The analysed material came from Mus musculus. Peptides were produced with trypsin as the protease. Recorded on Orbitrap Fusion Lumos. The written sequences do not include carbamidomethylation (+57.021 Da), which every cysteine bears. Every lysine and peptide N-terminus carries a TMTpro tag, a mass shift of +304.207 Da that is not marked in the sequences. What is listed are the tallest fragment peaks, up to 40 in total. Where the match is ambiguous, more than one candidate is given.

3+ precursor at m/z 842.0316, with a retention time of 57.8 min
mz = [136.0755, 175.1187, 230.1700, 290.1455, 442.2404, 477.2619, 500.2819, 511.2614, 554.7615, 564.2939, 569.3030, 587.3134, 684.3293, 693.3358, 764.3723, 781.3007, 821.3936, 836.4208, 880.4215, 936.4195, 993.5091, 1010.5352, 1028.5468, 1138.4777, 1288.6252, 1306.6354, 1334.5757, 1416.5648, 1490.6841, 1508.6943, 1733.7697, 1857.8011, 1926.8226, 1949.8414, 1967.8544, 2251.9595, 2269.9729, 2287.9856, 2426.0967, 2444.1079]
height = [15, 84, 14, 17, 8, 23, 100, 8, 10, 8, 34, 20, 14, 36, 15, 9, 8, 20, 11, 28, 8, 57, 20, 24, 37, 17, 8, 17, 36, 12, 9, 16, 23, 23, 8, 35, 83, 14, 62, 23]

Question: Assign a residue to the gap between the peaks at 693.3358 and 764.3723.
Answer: That is a gap of 71.0365, so it matches alanine (A) (residue mass 71.0371).

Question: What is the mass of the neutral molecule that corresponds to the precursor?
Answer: 2523.073 Da, the result of (m/z minus 1.00728) times 3.

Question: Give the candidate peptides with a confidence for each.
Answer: GDSEAGDSDYDLGRDS(+79.97)PIDR
Assignment confidence: firm

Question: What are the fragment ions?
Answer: 175.1187 -> y1 +R | 290.1455 -> y2 +D | 500.2819 -> y4 +PI | 554.7615 -> y9++ | 477.2619 -> b2 +GD | 564.2939 -> b3 +S | 693.3358 -> b4 +E | 764.3723 -> b5 +A | 821.3936 -> b6 +G | 936.4195 -> b7 +D | 1138.4777 -> b9 +SD | 1416.5648 -> b11 +YD | 1857.8011 -> b15 | 569.3030 -> y5-H3PO4 | 684.3293 -> y6-H3PO4 | 1010.5352 -> y9-H3PO4 | 1288.6252 -> y11-H3PO4 | 1490.6841 -> y13-H3PO4 | 1733.7697 -> y16-H3PO4 | 1949.8414 -> y18-H3PO4 | 1926.8226 -> b16-H3PO4 | 442.2404 -> int DLGR | 136.0755 -> imm. Y

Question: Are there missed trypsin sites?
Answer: The number of missed sites is 1: after R14.

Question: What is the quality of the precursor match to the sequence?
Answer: Error +0.3 ppm vs. calculated m/z 842.0314.

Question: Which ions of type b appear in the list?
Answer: b2, b3, b4, b5, b6, b7, b9, b11 and b15.

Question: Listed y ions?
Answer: y1, y2, y4 and y9.